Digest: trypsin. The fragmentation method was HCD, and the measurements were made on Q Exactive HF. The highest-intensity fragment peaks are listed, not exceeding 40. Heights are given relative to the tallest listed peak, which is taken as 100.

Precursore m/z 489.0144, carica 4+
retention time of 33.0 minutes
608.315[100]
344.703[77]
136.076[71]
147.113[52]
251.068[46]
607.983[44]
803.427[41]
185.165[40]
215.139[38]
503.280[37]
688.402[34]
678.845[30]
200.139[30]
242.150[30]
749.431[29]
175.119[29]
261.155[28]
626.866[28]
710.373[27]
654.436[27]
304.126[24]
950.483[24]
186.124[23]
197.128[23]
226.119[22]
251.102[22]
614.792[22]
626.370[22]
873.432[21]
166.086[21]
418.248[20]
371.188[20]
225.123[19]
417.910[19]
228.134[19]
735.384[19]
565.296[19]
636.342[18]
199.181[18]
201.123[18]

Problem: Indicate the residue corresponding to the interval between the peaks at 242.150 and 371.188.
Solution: Between the peaks lies a gap of 129.038, matching glutamate (E), for which the residue mass is 129.043.

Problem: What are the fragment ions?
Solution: y(1) +K = 147.113 | y(2) +N = 261.155 | y(4) +EL = 503.280 | y(6) +GK = 688.402 | y(6)++ = 344.703 | y(7) +D = 803.427 | y(8) +F = 950.483 | y(10)++ +DY = 614.792 | y(11)++ +K = 678.845 | y(12)++ +L = 735.384 | b(2) +IQ = 242.150 | b(3) +E = 371.188 | b(2)-NH3 = 225.123 | internal GK = 186.124 | internal LN-CO = 200.139 | internal LN = 228.134 | immonium Y = 136.076

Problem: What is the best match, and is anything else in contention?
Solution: IQELLKDYFDGKELNK
Probability correct: 99%
Next best: n/a

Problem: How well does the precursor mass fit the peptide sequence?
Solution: Since the calculated m/z is 489.0136, the error works out to +1.5 ppm.

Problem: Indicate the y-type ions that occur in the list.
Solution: y1, y2, y4, y6, y7, y8, y10, y11 and y12.

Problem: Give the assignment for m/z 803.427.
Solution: The identity of the m/z 803.427 peak is y(7): the last 7 residues (DGKELNK), charge 1+.